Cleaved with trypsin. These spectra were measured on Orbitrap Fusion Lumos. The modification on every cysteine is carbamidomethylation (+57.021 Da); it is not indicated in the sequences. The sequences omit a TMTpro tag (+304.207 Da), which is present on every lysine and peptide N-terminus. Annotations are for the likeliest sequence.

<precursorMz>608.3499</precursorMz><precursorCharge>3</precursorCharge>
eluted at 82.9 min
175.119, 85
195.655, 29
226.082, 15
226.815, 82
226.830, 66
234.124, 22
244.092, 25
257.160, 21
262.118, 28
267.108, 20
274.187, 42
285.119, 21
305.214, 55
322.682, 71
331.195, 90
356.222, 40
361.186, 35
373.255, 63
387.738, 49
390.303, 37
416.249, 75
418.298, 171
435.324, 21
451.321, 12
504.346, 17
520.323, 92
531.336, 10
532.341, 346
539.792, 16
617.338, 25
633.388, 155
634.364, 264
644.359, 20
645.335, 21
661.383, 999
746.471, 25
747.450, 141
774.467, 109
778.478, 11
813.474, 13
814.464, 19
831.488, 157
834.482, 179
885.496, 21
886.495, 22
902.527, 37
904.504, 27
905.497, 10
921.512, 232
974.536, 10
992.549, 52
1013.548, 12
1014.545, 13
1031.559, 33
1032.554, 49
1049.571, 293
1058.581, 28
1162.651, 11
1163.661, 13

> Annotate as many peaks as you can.
y1 at 175.119, NE-H2O internal at 226.082, NF-CO internal at 234.124, NE internal at 244.092, y2-NH3 at 257.160, NF internal at 262.118, y2 at 274.187, whole tag at 305.214, NFV internal at 361.186, y3 at 373.255, a1 at 390.303, b1 at 418.298, a2 at 504.346, y4 at 520.323, b2 at 532.341, y5-NH3 at 617.338, a3 at 633.388, y5 at 634.364, b3-NH3 at 644.359, b3 at 661.383, a4 at 746.471, y6 at 747.450, b4 at 774.467, b5-H2O at 813.474, b5-NH3 at 814.464, b5 at 831.488, y7 at 834.482, b6-NH3 at 885.496, b6-NH3 13C at 886.495, b6 at 902.527, y8 at 921.512, y9-H2O at 974.536, y9 at 992.549, y10-H2O at 1031.559, y10-NH3 at 1032.554, y10 at 1049.571, b8-H2O at 1058.581, y11 at 1162.651, y11 13C at 1163.661

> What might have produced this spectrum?
LNELGASSINFVVR - 99%